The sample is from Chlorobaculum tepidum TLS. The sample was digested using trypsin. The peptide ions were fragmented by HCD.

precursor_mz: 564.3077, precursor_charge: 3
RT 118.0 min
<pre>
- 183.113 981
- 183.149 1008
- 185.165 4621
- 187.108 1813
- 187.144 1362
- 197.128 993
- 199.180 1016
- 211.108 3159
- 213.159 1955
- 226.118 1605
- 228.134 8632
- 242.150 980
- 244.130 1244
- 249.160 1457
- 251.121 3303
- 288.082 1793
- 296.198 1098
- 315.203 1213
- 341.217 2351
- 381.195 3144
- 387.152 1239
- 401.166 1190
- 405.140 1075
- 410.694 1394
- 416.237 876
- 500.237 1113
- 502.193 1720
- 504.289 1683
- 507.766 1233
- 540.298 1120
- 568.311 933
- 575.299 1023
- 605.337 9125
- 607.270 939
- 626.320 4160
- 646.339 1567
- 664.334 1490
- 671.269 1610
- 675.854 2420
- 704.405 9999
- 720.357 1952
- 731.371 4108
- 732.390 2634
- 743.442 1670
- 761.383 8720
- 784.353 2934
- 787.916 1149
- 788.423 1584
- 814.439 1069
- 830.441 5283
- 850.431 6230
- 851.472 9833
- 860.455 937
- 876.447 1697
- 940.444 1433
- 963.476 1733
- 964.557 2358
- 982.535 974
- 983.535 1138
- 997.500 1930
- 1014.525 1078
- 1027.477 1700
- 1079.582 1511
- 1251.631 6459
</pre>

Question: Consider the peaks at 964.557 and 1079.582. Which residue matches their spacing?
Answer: The gap is 115.025, which matches aspartate (D), residue mass 115.027.

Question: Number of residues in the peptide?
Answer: Length: 15 residues.

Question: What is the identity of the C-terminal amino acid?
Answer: The residue is arginine (R).

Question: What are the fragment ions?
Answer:
ion	m/z
y4	504.289
y5	605.337
y6	704.405
y7	851.472
y8	964.557
y9	1079.582
y9++	540.298
y11	1251.631
y11++	626.320
y12++	675.854
y13++	732.390
b2	228.134
b3	341.217
y14-NH3++	787.916
b2-NH3	211.108
internal LV-CO	185.165
internal LV	213.159
internal QL	242.150
internal GDD	288.082
internal VGDD	387.152
internal GDDL	401.166
y14-NH3++ isotope	788.423

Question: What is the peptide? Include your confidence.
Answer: VQLVGDDLFVTNSKR
Posterior probability: 99%
Looks chimeric with: MFGFAVEAEK, charge 2, m/z 564.77; its peaks: y5 575.299, y6 646.339, y8 850.431, y9 997.500